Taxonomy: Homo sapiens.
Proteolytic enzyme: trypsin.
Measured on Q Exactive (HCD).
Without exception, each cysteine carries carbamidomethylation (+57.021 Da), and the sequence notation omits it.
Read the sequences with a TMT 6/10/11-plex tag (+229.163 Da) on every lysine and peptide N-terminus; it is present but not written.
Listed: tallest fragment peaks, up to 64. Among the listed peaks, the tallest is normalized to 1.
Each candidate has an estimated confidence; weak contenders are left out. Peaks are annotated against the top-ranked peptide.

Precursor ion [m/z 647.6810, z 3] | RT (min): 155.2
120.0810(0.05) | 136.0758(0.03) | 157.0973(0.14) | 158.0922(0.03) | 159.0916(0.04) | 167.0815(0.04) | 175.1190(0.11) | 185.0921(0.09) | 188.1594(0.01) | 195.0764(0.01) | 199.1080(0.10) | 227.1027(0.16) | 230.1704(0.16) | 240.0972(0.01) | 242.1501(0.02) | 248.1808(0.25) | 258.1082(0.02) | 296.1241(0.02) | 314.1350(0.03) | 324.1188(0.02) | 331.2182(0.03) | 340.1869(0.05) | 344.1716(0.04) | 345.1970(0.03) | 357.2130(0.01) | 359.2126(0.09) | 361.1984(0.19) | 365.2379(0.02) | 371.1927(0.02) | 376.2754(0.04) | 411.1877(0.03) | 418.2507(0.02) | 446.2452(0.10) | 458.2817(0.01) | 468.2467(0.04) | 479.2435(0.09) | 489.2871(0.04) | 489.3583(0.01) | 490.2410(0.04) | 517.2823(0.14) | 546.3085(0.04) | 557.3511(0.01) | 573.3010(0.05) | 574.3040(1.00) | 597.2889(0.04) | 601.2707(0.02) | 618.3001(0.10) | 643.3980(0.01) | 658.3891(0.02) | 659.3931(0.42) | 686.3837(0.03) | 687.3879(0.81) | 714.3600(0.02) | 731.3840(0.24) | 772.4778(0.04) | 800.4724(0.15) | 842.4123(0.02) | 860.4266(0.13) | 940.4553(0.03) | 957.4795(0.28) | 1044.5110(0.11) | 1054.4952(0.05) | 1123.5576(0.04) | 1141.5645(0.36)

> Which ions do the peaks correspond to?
{"175.12": "y1", "361.20": "y2", "490.24": "y3", "618.30": "y4", "731.38": "y5", "860.43": "y6", "957.48": "y7", "479.24": "y7²⁺", "1044.51": "y8", "1141.56": "y9", "359.21": "b1", "446.25": "b2", "517.28": "b3", "574.30": "b4", "687.39": "b5", "800.47": "b6", "158.09": "y1-NH3", "344.17": "y2-NH3", "601.27": "y4-NH3", "714.36": "y5-NH3", "842.41": "y6-H2O", "940.46": "y7-NH3", "1123.56": "y9-H2O", "331.22": "a1", "418.25": "a2", "489.29": "a3", "546.31": "a4", "659.39": "a5", "772.48": "a6", "157.10": "int(PS-CO)", "167.08": "int(PS-H2O)", "185.09": "int(PS)", "199.11": "int(PE-CO)", "227.10": "int(PE)", "240.10": "int(QE-H2O)", "242.15": "int(LQ)", "258.11": "int(QE)", "296.12": "int(SPE-H2O)", "314.14": "int(SPE)", "340.19": "int(PEL)", "371.19": "int(ELQ)", "411.19": "int(PSPE)", "468.25": "int(PELQ)", "597.29": "int(PELQE)", "159.09": "imm(W)", "230.17": "whole tag"}

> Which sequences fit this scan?
ESAGLIPSPELQEWR
Match confidence: 99%
Also possible: -